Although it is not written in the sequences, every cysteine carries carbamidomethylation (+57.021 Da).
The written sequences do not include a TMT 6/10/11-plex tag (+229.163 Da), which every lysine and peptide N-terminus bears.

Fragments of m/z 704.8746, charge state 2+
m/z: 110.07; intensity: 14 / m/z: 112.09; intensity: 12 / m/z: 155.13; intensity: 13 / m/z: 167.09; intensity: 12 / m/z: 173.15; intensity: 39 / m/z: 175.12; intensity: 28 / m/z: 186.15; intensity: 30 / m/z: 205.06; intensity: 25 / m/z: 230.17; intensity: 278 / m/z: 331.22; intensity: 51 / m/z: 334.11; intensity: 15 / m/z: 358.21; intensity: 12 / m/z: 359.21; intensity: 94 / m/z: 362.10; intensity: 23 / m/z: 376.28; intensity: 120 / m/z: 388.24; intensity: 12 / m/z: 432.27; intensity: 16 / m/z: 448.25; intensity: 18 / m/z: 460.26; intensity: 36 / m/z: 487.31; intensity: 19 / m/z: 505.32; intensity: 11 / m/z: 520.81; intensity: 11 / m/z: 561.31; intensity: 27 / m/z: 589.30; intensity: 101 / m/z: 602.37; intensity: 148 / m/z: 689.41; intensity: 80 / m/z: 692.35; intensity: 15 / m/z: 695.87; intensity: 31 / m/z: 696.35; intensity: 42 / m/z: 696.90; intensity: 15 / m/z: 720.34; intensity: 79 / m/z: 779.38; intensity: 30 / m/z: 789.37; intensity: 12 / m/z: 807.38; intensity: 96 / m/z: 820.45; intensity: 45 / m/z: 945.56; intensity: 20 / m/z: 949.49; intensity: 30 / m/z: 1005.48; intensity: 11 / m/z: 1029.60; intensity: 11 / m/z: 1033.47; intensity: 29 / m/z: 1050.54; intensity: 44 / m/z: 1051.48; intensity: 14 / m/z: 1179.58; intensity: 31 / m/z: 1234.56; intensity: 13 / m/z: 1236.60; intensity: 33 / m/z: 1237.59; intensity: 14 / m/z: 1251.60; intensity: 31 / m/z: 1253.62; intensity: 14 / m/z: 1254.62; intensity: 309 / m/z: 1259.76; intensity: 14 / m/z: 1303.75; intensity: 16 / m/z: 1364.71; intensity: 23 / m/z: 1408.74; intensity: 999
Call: ETEMSPEK
Conf.: secure, 99%
Chemical formula: C54[13C]8H103N11[15N]2O21S
Calculated mass: 1407.7321 Da
Mass error: +1.8 ppm
Share of listed intensity explained: 74%
Taxon: Cupriavidus necator
Observed mass: 1407.735 Da
Order not shown by the fragments: none
Marked peaks:
* 230.17 = tag ion
* 331.22 = a(1)
* 359.21 = b(1)
* 376.28 = y(1)
* 432.27 = a(2)
* 460.26 = b(2)
* 487.31 = y(2)-H2O
* 505.32 = y(2)
* 561.31 = a(3)
* 589.30 = b(3)
* 602.37 = y(3)
* 689.41 = y(4)
* 692.35 = a(4)
* 695.87 = p-H2O^2+
* 720.34 = b(4)
* 779.38 = a(5)
* 789.37 = b(5)-H2O
* 807.38 = b(5)
* 820.45 = y(5)
* 949.49 = y(6)
* 1005.48 = a(7)
* 1033.47 = b(7)
* 1050.54 = y(7)
* 1408.74 = p

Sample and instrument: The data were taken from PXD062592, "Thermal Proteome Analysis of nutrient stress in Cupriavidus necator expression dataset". Source species: Cupriavidus necator H16. Conditions of this sample: strain: H16; material: cells. Digested with trypsin. Run on Q Exactive. Fragment peaks have been charge-reduced to 1+ wherever their charge could be determined.